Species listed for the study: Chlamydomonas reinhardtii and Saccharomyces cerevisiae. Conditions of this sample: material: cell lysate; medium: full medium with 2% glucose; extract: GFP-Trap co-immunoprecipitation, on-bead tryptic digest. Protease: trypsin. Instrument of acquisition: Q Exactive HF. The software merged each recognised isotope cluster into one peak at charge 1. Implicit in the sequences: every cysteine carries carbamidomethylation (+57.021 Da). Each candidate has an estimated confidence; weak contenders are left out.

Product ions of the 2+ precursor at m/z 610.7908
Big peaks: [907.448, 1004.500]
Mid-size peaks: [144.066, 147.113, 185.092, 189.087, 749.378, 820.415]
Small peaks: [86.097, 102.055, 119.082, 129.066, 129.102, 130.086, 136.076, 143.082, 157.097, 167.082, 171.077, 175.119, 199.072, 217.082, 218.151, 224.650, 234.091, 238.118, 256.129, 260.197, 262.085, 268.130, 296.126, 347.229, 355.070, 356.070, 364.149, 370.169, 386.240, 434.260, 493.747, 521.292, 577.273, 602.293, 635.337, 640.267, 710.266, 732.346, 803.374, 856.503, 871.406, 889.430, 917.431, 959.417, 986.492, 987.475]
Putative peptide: DTPSANNSSSIK
P(correct): 99%
Chemical formula: C48H81N15O22; Calculated mass: 1219.5681 Da; Intensity explained: 81%; Bonds covered: 10 of 11; Protein match: Exosome complex component RRP4 (RRP4, P38792); Residues: 244-255; Organism: Saccharomyces cerevisiae
Assignments: Imm-L/I at 86.10, y1-H2O at 129.10, y1-NH3 at 130.09, y1 at 147.11, PS-CO internal at 157.10, PS-H2O internal at 167.08, PS internal at 185.09, a2 at 189.09, b2-H2O at 199.07, b2 at 217.08, PSA-H2O internal at 238.12, PSA internal at 256.13, y2 at 260.20, b3-H2O at 296.13, y3 at 347.23, PSAN internal at 370.17, y4 at 434.26, y10-H2O++ at 493.75, y5 at 521.29, y6 at 635.34, y7-NH3 at 732.35, y7 at 749.38, y8 at 820.42, y9-H2O at 889.43, y9 at 907.45, y10-H2O at 986.49, y10-NH3 at 987.48, y10 at 1004.50